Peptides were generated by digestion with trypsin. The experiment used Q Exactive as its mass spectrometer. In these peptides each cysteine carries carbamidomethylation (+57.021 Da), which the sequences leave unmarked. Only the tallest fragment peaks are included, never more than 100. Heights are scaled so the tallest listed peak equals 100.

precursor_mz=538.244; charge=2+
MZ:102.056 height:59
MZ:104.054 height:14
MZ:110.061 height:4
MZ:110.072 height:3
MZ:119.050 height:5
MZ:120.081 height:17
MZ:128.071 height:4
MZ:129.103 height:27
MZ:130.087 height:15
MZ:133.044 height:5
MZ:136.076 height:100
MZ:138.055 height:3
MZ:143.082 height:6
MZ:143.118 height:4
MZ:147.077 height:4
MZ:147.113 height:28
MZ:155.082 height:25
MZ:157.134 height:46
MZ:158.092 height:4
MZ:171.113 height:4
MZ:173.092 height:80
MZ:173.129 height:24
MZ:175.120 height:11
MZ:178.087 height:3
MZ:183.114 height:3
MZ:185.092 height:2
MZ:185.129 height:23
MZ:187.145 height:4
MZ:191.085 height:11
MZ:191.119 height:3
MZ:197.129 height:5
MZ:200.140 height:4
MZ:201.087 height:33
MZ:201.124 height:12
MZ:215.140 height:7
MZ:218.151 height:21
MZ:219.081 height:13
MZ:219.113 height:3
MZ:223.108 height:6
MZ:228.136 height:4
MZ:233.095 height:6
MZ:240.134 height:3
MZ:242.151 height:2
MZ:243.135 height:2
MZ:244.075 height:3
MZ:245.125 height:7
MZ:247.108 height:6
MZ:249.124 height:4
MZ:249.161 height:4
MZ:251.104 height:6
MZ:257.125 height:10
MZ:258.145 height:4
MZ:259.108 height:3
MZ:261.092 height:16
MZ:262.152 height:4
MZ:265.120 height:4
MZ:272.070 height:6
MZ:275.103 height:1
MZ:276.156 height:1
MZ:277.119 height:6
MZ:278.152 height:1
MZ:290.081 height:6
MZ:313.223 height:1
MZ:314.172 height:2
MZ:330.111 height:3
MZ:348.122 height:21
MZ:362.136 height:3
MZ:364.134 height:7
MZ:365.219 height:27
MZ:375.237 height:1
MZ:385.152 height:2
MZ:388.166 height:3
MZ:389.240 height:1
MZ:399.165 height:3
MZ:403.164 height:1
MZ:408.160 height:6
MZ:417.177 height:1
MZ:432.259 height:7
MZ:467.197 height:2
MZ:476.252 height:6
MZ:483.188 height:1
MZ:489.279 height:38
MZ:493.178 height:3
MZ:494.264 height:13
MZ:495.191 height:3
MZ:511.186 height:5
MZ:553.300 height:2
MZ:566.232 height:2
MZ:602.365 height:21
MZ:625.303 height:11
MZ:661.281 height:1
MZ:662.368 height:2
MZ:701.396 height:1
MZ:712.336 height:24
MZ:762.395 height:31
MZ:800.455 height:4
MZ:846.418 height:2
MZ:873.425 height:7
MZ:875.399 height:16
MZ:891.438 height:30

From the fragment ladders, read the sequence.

The precursor appears at m/z 538.244 with charge 2+; its neutral mass is 1074.473 Da.

y ions in order from the C-terminus, measured from water plus a proton (19.018):
y1 147.113: +128.095 = K
y2 218.151: +71.038 = A
y3 365.219: +147.068 = F
y4 494.264: +129.045 = E
y5 625.303: +131.039 = M
y6 712.336: +87.033 = S
y7 875.399: +163.063 = Y
From the last y ion to the intact peptide (MH+): 200.08 = tentatively A + E, order unknown

These singly charged ions give only part of the sequence: <200.08>YSMEFAK.

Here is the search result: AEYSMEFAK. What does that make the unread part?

AE weighs 200.080, for the gap of 200.08.
Total: 1074.469 Da calculated, 1074.473 Da from the precursor.

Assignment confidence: 0.99
Fragment matches: [(102.056, "imm(E)"), (104.054, "imm(M)"), (120.081, "imm(F)"), (129.103, "y1-H2O"), (130.087, "y1-NH3"), (136.076, "imm(Y)"), (147.113, "y1"), (173.092, "a2"), (200.140, "y2-H2O"), (201.087, "b2"), (201.124, "y2-NH3"), (218.151, "y2"), (330.111, "internal-SME-H2O"), (348.122, "internal-SME"), (365.219, "y3"), (408.160, "internal-MEF"), (476.252, "y4-H2O"), (494.264, "y4"), (495.191, "internal-SMEF"), (511.186, "internal-EYSM"), (625.303, "y5"), (712.336, "y6"), (875.399, "y7")]